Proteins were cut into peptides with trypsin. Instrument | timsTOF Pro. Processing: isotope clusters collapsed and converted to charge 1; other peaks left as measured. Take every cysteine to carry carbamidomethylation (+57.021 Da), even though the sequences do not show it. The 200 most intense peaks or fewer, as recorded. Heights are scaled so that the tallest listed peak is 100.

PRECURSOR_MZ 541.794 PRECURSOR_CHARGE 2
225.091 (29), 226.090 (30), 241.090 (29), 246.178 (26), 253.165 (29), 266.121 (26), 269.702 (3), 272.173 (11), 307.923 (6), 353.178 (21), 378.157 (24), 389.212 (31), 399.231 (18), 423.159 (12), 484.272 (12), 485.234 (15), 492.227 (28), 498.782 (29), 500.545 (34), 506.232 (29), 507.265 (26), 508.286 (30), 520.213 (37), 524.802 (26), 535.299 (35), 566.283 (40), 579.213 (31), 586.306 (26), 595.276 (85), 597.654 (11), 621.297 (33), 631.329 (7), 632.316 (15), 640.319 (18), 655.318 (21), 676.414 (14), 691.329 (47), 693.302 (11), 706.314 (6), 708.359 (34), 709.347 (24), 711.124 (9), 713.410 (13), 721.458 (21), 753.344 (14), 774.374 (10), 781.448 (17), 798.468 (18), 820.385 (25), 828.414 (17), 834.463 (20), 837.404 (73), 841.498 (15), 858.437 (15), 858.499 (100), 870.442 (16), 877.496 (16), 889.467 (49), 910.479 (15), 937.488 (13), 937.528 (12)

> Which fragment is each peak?
- 595.276: b_5
- 837.404: b_7
- 691.329: b_6-NH3
- 708.359: b_6
- 246.178: y_2
- 484.272: internal EQLL

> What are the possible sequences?
SHEQLLEVK
Assignment confidence: strong
Next best: nothing close

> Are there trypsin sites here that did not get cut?
No site was missed.

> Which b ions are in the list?
b5, b6 and b7.